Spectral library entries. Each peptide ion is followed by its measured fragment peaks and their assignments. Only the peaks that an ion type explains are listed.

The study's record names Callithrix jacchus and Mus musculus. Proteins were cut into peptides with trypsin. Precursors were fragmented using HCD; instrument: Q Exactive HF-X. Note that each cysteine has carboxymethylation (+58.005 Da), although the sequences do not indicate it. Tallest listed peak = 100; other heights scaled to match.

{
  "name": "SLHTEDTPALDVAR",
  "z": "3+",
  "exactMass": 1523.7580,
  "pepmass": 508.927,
  "peaks": [
  {"Mz": 110.0714, "intensity": 100, "label": "H immonium"},
  {"Mz": 141.1017, "intensity": 46, "label": "internal PA-CO"},
  {"Mz": 169.0966, "intensity": 37, "label": "internal PA"},
  {"Mz": 173.1281, "intensity": 20, "label": "a(2)"},
  {"Mz": 175.1186, "intensity": 59, "label": "y(1)"},
  {"Mz": 183.1125, "intensity": 15, "label": "b(2)-H2O"},
  {"Mz": 201.1231, "intensity": 54, "label": "b(2)"},
  {"Mz": 229.1181, "intensity": 14, "label": "internal LD"},
  {"Mz": 246.1555, "intensity": 21, "label": "y(2)"},
  {"Mz": 338.1809, "intensity": 25, "label": "b(3)"},
  {"Mz": 345.2241, "intensity": 72, "label": "y(3)"},
  {"Mz": 460.2497, "intensity": 90, "label": "y(4)"},
  {"Mz": 573.3326, "intensity": 85, "label": "y(5)"},
  {"Mz": 644.3719, "intensity": 64, "label": "y(6)"},
  {"Mz": 683.2974, "intensity": 24, "label": "b(6)"},
  {"Mz": 741.4257, "intensity": 37, "label": "y(7)"},
  {"Mz": 766.3344, "intensity": 30, "label": "b(7)-H2O"},
  {"Mz": 784.3381, "intensity": 35, "label": "b(7)"}
]
}
Estimated probability: 0.99

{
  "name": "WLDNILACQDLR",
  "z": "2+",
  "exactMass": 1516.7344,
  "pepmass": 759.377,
  "peaks": [
  {"Mz": 159.0912, "intensity": 94, "label": "W immonium"},
  {"Mz": 175.1187, "intensity": 100, "label": "y(1)"},
  {"Mz": 272.1754, "intensity": 76, "label": "a(2)"},
  {"Mz": 288.2024, "intensity": 70, "label": "y(2)"},
  {"Mz": 300.1705, "intensity": 25, "label": "b(2)"},
  {"Mz": 692.2989, "intensity": 22, "label": "y(5)"},
  {"Mz": 763.3396, "intensity": 66, "label": "y(6)"},
  {"Mz": 876.4257, "intensity": 100, "label": "y(7)"},
  {"Mz": 1103.5464, "intensity": 22, "label": "y(9)"},
  {"Mz": 1218.5771, "intensity": 53, "label": "y(10)"}
]
}
Estimated probability: 0.99

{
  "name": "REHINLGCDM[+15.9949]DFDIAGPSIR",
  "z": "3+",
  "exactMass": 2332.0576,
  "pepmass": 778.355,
  "peaks": [
  {"Mz": 175.1190, "intensity": 40, "label": "y(1)"},
  {"Mz": 285.1553, "intensity": 45, "label": "internal NLG"},
  {"Mz": 512.2813, "intensity": 29, "label": "y(5)-NH3"},
  {"Mz": 529.3095, "intensity": 74, "label": "y(5)"},
  {"Mz": 536.2933, "intensity": 28, "label": "b(4)"},
  {"Mz": 600.3453, "intensity": 100, "label": "y(6)"},
  {"Mz": 650.3351, "intensity": 32, "label": "b(5)"},
  {"Mz": 713.4321, "intensity": 44, "label": "y(7)"},
  {"Mz": 763.4228, "intensity": 27, "label": "b(6)"},
  {"Mz": 810.8221, "intensity": 27, "label": "b(13)^2"},
  {"Mz": 828.4559, "intensity": 65, "label": "y(8)"},
  {"Mz": 1090.5538, "intensity": 24, "label": "y(10)"}
]
}
Estimated probability: 0.90

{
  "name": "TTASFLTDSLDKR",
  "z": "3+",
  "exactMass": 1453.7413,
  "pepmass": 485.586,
  "peaks": [
  {"Mz": 120.0809, "intensity": 100, "label": "F immonium"},
  {"Mz": 175.1065, "intensity": 12, "label": "a(2)"},
  {"Mz": 175.1217, "intensity": 21, "label": "y(1)"},
  {"Mz": 185.0923, "intensity": 15, "label": "b(2)-H2O"},
  {"Mz": 203.1024, "intensity": 10, "label": "b(2)"},
  {"Mz": 303.2134, "intensity": 27, "label": "y(2)"},
  {"Mz": 618.3602, "intensity": 11, "label": "y(5)"},
  {"Mz": 733.3843, "intensity": 9, "label": "y(6)"},
  {"Mz": 834.4314, "intensity": 20, "label": "y(7)"}
]
}
Estimated probability: 0.99